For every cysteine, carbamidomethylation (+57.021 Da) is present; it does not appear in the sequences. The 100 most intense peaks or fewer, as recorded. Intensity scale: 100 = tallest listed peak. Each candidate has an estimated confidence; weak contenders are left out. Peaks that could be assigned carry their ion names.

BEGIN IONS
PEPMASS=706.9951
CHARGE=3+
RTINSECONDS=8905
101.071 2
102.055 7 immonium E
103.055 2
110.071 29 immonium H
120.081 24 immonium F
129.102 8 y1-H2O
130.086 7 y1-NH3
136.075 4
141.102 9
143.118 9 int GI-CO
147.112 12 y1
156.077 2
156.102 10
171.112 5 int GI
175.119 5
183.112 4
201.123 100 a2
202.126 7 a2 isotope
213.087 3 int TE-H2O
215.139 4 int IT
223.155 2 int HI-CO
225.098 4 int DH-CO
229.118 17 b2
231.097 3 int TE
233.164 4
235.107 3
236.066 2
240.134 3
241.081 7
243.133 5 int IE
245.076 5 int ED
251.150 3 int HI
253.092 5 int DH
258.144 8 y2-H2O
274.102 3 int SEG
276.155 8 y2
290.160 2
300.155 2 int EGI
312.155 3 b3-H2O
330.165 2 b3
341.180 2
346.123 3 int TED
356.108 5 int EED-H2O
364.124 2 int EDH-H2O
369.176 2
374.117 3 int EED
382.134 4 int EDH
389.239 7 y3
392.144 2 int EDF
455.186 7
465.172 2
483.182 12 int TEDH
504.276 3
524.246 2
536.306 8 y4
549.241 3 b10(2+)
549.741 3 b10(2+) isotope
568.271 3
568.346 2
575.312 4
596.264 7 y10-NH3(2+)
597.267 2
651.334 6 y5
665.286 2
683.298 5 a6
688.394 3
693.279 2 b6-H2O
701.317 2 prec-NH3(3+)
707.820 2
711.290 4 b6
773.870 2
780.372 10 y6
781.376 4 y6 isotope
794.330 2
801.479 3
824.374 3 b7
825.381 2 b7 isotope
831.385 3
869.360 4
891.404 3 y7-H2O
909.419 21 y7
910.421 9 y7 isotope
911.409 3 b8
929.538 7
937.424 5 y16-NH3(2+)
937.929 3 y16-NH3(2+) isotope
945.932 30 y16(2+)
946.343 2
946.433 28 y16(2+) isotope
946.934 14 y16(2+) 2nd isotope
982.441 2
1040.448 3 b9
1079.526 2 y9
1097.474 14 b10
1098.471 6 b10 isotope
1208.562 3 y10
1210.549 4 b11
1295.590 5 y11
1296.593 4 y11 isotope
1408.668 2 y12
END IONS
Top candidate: DITEDHISEGIEEDFLEK
Confidence: 99%
Could also be: none in contention
PTMs: none | Formula: C91H139N21O37 | Error: -0.3 ppm | Intensity explained: 82% | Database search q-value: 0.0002 | From protein: Oxidored_FMN domain-containing protein (Bm7866, A0A4E9ETA3) | Species: Brugia malayi | Residues whose order the peaks leave open: D1-I2, E4-H6

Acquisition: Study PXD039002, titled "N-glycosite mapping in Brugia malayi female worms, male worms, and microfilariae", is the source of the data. Sample origin: Brugia malayi. Sample conditions: material: whole worms; time: adult male; treatment: PNGase F deglycosylation in 18O water; extract: total tryptic peptides (no enrichment). The proteins had been digested by trypsin. Acquisition instrument: Q Exactive.